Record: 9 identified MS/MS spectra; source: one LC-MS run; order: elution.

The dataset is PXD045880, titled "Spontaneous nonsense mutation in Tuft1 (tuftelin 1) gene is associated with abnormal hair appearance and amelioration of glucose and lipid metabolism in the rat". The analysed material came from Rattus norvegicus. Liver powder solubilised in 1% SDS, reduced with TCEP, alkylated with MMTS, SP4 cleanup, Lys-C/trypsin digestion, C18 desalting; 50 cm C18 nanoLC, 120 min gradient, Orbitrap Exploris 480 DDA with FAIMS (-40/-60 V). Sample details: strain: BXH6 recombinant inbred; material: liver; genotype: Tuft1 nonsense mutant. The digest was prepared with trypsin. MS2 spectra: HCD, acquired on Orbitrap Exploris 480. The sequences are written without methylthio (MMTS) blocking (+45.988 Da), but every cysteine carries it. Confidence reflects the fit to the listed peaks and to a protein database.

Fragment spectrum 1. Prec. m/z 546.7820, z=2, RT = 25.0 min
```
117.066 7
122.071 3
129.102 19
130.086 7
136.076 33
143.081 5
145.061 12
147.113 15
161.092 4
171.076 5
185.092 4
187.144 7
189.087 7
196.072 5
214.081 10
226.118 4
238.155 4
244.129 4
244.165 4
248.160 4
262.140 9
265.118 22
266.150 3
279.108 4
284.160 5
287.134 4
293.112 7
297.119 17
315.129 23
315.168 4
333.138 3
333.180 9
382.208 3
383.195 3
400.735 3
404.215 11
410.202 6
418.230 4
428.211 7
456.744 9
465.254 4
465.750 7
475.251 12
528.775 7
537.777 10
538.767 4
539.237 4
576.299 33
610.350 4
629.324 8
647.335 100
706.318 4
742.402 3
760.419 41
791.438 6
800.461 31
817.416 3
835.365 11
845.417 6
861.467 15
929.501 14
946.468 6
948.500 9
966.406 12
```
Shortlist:
1. GSSTIATAAADK | very strong
Precursor error: +3.3 ppm | Bonds covered: 10 of 11
Assignments: 117.066 (a2), 129.102 (y1-H2O), 130.086 (y1-NH3), 143.081 (int(AA)), 145.061 (b2), 147.113 (y1), 161.092 (int(ST-CO)), 171.076 (int(ST-H2O)), 189.087 (int(ST)), 214.081 (b3-H2O), 244.129 (y2-H2O), 262.140 (y2), 315.129 (b4-H2O), 315.168 (y3-H2O), 333.138 (b4), 333.180 (y3), 404.215 (y4), 428.211 (b5-H2O), 465.750 (y10-H2O++), 475.251 (y5), 537.777 (p-H2O++), 576.299 (y6), 629.324 (y7-H2O), 647.335 (y7), 742.402 (y8-H2O), 760.419 (y8), 861.467 (y9), 948.500 (y10)

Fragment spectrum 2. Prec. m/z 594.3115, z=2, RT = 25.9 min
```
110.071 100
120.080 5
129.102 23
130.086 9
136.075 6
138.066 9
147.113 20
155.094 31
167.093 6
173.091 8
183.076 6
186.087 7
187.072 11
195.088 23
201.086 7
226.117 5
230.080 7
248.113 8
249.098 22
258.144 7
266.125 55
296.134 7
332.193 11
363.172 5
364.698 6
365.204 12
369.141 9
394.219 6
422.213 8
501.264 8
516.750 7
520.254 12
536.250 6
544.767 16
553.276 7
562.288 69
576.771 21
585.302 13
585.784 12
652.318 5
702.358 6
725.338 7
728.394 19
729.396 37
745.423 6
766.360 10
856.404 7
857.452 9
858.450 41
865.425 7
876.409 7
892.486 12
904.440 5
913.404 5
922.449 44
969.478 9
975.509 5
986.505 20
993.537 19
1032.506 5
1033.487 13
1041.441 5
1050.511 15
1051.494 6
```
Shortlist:
1. GHTFAEELRK | strong
Precursor error: -0.9 ppm | Bonds covered: 4 of 9
Assignments: 110.071 (immonium H), 120.080 (immonium F), 129.102 (y1-H2O), 130.086 (y1-NH3), 147.113 (y1), 167.093 (a2), 195.088 (b2), 296.134 (b3), 364.698 (y6-NH3++), 585.302 (p-H2O++), 728.394 (y6-NH3), 745.423 (y6), 892.486 (y7), 993.537 (y8)

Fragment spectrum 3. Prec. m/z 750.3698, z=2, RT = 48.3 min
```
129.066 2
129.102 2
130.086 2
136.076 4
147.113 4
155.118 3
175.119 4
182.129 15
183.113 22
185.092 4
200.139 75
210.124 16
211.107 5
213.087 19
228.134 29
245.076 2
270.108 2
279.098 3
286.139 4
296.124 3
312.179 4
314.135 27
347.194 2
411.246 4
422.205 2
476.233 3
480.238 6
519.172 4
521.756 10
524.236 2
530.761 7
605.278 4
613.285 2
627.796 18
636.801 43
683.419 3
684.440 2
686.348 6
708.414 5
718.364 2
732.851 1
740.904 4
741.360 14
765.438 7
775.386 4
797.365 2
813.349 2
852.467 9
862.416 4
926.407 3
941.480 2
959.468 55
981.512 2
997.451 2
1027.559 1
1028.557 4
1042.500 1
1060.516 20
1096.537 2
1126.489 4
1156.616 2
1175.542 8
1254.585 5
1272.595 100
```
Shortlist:
1. QVPDTPSGLEEAEK | very strong
Precursor error: +6.6 ppm | Bonds covered: 11 of 13
Assignments: 129.102 (y1-H2O), 130.086 (y1-NH3), 147.113 (y1), 185.092 (int(PS)), 200.139 (a2), 210.124 (b2-H2O), 211.107 (b2-NH3), 213.087 (int(PD)), 228.134 (b2), 286.139 (int(TPS)), 296.124 (int(PDT-H2O)), 314.135 (int(PDT)), 347.194 (y3), 422.205 (b4-H2O), 476.233 (y4), 480.238 (y9++), 521.756 (y10-H2O++), 524.236 (b5-NH3), 530.761 (y10++), 605.278 (y5), 613.285 (int(PSGLEE)), 627.796 (y12-H2O++), 636.801 (y12++), 718.364 (y6), 741.360 (p-H2O++), 775.386 (y7), 862.416 (y8), 959.468 (y9), 1042.500 (y10-H2O), 1060.516 (y10), 1175.542 (y11), 1254.585 (y12-H2O), 1272.595 (y12)

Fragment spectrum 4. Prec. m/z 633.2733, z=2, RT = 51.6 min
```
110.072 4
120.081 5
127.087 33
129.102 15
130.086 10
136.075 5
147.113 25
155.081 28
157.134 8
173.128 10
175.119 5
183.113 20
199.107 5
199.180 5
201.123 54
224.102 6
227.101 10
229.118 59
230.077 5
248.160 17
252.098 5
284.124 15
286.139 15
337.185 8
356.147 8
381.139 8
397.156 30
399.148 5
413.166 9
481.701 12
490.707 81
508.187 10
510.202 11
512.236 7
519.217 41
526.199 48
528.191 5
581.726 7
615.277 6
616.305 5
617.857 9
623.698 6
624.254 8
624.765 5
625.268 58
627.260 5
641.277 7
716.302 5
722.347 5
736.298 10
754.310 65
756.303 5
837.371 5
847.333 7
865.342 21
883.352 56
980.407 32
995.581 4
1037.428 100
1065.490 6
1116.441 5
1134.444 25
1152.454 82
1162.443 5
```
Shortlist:
1. LDGPEEVECTK | very strong
Precursor error: +0.4 ppm | Bonds covered: 10 of 10
Assignments: 127.087 (int(GP-CO)), 129.102 (y1-H2O), 130.086 (y1-NH3), 147.113 (y1), 155.081 (int(GP)), 199.107 (int(PE-CO)), 201.123 (a2), 227.101 (int(PE)), 229.118 (b2), 248.160 (y2), 284.124 (int(GPE)), 286.139 (b3), 356.147 (int(PEE)), 397.156 (y3), 399.148 (int(DGPE)), 413.166 (int(GPEE)), 481.701 (y8-H2O++), 490.707 (y8++), 508.187 (y4-H2O), 512.236 (b5), 519.217 (y9++), 526.199 (y4), 624.765 (p-NH3++), 625.268 (y5), 641.277 (b6), 736.298 (y6-H2O), 754.310 (y6), 865.342 (y7-H2O), 883.352 (y7), 980.407 (y8), 1037.428 (y9), 1134.444 (y10-H2O), 1152.454 (y10)

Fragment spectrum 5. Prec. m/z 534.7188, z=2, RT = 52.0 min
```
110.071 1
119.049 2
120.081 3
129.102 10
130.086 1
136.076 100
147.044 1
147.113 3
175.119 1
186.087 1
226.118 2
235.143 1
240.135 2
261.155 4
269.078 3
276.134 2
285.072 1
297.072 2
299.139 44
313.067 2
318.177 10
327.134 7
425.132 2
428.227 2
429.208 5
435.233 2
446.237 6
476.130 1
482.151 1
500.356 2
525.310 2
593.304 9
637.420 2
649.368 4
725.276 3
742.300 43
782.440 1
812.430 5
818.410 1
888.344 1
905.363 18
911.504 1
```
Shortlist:
1. YYCFQGNK | very strong
Precursor error: +2.4 ppm | Bonds covered: 7 of 7
Assignments: 120.081 (immonium F), 129.102 (y1-H2O), 130.086 (y1-NH3), 136.076 (immonium Y), 147.113 (y1), 186.087 (int(QG)), 261.155 (y2), 269.078 (int(CF-CO)), 276.134 (int(FQ)), 285.072 (int(YC-CO)), 297.072 (int(CF)), 299.139 (a2), 313.067 (int(YC)), 318.177 (y3), 327.134 (b2), 425.132 (int(CFQ)), 428.227 (y4-H2O), 429.208 (y4-NH3), 446.237 (y4), 476.130 (b3), 482.151 (int(CFQG)), 593.304 (y5), 725.276 (y6-NH3), 742.300 (y6), 888.344 (y7-NH3), 905.363 (y7)

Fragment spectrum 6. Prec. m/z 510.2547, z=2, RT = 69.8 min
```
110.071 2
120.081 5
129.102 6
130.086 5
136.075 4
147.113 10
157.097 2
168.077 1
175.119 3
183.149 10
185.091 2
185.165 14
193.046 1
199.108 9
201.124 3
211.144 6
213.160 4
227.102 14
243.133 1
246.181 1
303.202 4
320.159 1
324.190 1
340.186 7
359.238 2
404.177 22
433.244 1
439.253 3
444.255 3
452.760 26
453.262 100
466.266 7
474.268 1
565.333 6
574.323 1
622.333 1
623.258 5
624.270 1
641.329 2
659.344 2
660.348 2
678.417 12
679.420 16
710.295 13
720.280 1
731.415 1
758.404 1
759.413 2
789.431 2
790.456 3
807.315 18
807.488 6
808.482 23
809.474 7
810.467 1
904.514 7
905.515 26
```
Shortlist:
1. VLPSCDLAR | strong
Precursor error: +0.9 ppm | Bonds covered: 6 of 8
Assignments: 175.119 (y1), 185.165 (a2), 213.160 (b2), 359.238 (y3), 404.177 (y7++), 474.268 (y4), 623.258 (y5), 710.295 (y6)

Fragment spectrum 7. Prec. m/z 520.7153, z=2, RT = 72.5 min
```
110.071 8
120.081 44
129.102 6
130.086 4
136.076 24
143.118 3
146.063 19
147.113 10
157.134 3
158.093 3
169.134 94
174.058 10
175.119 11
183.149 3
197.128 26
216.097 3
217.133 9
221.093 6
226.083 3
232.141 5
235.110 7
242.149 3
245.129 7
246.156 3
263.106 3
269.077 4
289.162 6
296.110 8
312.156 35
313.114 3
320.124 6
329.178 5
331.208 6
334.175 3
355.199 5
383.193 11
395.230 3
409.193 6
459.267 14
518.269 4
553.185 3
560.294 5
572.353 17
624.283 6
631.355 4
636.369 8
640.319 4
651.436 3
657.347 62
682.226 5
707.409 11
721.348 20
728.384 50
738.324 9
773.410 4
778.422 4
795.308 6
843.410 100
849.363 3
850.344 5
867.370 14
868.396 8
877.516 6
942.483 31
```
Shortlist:
1. (ac)-MENSQLCK | strong
Precursor error: +2.3 ppm | Bonds covered: 6 of 7
Assignments: 129.102 (y1-H2O), 130.086 (y1-NH3), 146.063 (a1), 147.113 (y1), 174.058 (b1), 296.110 (y2), 409.193 (y3), 624.283 (y5), 738.324 (y6), 849.363 (y7-H2O), 850.344 (y7-NH3), 867.370 (y7)
Another precursor seems to contribute: GDFCIQVGR, 2+, precursor 520.74. Ions: 175.119 (y1), 232.141 (y2), 320.124 (b3), 331.208 (y3), 459.267 (y4), 572.353 (y5), 721.348 (y6)

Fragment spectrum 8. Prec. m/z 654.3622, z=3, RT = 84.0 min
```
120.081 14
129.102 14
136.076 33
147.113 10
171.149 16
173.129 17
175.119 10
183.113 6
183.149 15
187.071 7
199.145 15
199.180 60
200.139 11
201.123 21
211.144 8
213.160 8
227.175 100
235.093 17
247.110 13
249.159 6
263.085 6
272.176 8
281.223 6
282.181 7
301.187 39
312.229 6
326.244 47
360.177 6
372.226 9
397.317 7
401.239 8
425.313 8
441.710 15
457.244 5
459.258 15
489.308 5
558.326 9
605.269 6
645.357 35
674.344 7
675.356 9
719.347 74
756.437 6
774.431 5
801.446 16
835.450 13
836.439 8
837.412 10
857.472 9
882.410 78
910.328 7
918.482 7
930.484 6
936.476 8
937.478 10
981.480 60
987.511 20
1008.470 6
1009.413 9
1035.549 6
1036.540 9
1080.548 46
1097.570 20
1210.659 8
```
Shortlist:
1. VTVTPIYTVGEGVSVSAPGK | very strong
Precursor error: +6.7 ppm | Bonds covered: 11 of 19
Assignments: 129.102 (y1-H2O), 136.076 (immonium Y), 147.113 (y1), 173.129 (a2), 183.113 (b2-H2O), 201.123 (b2), 282.181 (b3-H2O), 301.187 (y3), 372.226 (y4), 401.239 (b4), 459.258 (y5), 558.326 (y6), 645.357 (y7), 801.446 (y9), 857.472 (b8-H2O), 930.484 (y10), 987.511 (y11)

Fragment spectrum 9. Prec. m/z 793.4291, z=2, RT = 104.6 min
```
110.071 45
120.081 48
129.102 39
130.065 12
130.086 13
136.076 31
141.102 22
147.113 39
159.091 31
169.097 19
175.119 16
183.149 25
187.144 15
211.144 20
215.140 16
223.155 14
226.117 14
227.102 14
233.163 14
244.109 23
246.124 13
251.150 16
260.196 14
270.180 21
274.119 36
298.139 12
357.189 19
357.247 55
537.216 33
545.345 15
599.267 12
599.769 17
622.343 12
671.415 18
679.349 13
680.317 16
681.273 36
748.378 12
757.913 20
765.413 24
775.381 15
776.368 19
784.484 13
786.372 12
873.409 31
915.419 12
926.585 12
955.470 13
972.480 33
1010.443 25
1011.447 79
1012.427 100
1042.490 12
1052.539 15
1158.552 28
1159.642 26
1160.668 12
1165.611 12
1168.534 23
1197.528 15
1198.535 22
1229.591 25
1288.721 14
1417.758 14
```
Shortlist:
1. APEEFDLLSQVPLK | very strong
Precursor error: +2.3 ppm | Bonds covered: 8 of 13
Assignments: 120.081 (immonium F), 129.102 (y1-H2O), 130.086 (y1-NH3), 141.102 (a2), 147.113 (y1), 169.097 (b2), 260.196 (y2), 298.139 (b3), 357.247 (y3), 671.415 (y6), 757.913 (y13++), 784.484 (y7), 1229.591 (b11), 1288.721 (y11), 1417.758 (y12)